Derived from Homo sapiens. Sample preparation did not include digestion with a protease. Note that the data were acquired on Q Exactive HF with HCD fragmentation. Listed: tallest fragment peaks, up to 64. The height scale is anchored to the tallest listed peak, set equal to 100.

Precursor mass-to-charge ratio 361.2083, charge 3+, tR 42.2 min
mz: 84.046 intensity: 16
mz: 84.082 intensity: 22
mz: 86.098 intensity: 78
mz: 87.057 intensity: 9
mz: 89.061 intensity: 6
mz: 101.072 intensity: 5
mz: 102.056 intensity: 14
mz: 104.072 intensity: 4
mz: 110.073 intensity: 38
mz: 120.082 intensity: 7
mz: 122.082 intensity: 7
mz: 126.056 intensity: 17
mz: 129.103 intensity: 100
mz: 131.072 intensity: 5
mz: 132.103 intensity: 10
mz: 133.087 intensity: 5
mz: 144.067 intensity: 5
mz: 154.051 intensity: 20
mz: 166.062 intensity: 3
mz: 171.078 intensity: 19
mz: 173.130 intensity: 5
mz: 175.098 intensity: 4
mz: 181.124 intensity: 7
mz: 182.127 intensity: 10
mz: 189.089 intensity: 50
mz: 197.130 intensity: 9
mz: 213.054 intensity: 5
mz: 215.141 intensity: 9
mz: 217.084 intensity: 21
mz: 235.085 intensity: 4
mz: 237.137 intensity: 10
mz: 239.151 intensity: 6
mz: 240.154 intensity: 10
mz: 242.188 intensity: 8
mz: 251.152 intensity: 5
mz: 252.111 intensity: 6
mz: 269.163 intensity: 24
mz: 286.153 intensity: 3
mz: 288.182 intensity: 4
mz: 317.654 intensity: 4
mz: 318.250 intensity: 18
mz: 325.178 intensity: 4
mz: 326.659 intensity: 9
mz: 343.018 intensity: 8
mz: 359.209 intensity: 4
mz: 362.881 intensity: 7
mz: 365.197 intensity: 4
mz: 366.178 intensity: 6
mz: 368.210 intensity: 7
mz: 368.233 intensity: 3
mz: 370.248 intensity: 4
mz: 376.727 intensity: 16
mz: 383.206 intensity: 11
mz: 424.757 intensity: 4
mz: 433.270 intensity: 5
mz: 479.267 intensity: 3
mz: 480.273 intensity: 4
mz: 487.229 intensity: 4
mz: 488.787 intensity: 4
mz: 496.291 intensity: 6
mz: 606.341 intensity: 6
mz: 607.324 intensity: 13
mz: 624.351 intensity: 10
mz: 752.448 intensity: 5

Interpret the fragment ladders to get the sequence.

The precursor is at m/z 361.2083, its charge is 3+, and its neutral mass is 1080.603 Da.

y series, C-terminal residue first, counted from water plus a proton (19.018):
y1 132.103: +113.085 = L/I
y2 269.163: +137.060 = H
y3 383.206: +114.043 = N
y4 496.291: +113.085 = L/I
y5 624.351: +128.060 = Q
y6 752.448: +128.097 = K
Between the last y ion and the whole peptide (MH+): 329.16 = an open gap

That gives (329.16 Da)KQLNHL; these steps do not settle the rest. L is written for L/I.

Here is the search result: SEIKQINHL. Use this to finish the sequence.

- SEI: calculated 329.159, observed 329.16
Its calculated mass is 1080.593 Da, and the precursor gives 1080.603.

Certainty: confident
Marked peaks: 84.046: immonium E-H2O; 84.082: immonium K-NH3; 86.098: immonium L/I; 87.057: immonium N; 101.072: immonium Q; 102.056: immonium E; 110.073: immonium H; 132.103: y1; 189.089: a2; 217.084: b2; 242.188: int. IK; 251.152: y2-H2O; 252.111: int. NH; 269.163: y2; 365.197: y3-H2O; 366.178: y3-NH3; 368.210: y6-NH3++; 370.248: int. IKQ; 376.727: y6++; 383.206: y3; 424.757: y7-NH3++; 433.270: y7++; 479.267: y4-NH3; 488.787: y8-H2O++; 496.291: y4; 607.324: y5-NH3; 624.351: y5; 752.448: y6